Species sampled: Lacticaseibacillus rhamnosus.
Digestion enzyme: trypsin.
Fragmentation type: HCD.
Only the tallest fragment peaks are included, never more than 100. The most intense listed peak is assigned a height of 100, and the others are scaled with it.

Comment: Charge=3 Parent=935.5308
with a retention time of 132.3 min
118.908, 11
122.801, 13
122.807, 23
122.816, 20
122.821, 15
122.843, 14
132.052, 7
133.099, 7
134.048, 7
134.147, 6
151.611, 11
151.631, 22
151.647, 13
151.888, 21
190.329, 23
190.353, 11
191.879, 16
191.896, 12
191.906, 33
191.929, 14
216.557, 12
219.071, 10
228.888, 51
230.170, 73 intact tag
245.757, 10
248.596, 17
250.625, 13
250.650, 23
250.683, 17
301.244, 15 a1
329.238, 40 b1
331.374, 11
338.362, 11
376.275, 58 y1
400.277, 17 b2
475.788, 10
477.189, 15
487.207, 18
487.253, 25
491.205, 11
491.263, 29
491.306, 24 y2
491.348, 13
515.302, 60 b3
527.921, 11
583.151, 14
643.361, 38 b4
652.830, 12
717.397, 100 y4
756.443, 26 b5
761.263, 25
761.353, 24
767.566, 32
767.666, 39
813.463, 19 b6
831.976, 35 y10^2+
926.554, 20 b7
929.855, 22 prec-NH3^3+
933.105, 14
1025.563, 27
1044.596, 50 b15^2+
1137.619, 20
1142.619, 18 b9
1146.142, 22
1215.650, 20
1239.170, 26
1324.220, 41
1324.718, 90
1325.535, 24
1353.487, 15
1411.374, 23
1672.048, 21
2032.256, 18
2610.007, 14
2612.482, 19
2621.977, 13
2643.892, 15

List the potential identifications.
1. (tmt)-VADQLGITDFQAELK(tmt)PEDK(tmt) | 99%

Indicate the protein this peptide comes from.
P-type Cu(+) transporter (BWR10_08535, A0AAX0K2A6), residues 595 to 613; number of other genes with the same peptide: 3.

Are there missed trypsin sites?
No missed cleavages.

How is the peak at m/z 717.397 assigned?
You are looking at y4 at m/z 717.397, which corresponds to the last 4 residues (PEDK), charge 1+.